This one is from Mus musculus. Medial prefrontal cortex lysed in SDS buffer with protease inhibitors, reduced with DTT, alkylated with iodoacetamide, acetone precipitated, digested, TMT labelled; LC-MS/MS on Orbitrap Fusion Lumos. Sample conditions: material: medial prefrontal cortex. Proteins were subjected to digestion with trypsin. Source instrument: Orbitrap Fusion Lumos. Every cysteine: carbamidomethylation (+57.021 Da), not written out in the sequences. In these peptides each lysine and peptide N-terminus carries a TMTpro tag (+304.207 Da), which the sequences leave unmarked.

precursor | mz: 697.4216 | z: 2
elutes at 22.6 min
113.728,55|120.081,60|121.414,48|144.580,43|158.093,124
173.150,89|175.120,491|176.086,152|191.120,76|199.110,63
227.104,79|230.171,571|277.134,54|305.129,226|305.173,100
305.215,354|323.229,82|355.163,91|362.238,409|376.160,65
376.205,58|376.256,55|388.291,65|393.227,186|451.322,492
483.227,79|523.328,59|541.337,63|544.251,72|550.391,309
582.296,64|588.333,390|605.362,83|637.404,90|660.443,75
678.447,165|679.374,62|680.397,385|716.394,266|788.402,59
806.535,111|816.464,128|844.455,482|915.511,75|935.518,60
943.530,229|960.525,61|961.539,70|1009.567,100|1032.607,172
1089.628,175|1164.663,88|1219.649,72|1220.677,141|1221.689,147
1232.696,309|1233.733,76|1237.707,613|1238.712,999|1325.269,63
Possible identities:
  GPEQQVK (0.95)
Formula: C49[13C]14H106N12[15N]4O18; Intensity explained: 34%; Bonds covered: 5 of 6; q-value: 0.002; Observed mass: 1392.829 Da; Order taken from the database: P2-E3
Ion assignments: 451.322: y1 | 844.455: b5 | 362.238: b1 | 588.333: b3 | 305.215: cleaved tag | 550.391: y2 | 716.394: b4 | 943.530: b6 | 1032.607: y6 | 678.447: y3 | 816.464: a5 | 355.163: internal-PEQ | 660.443: y3-H2O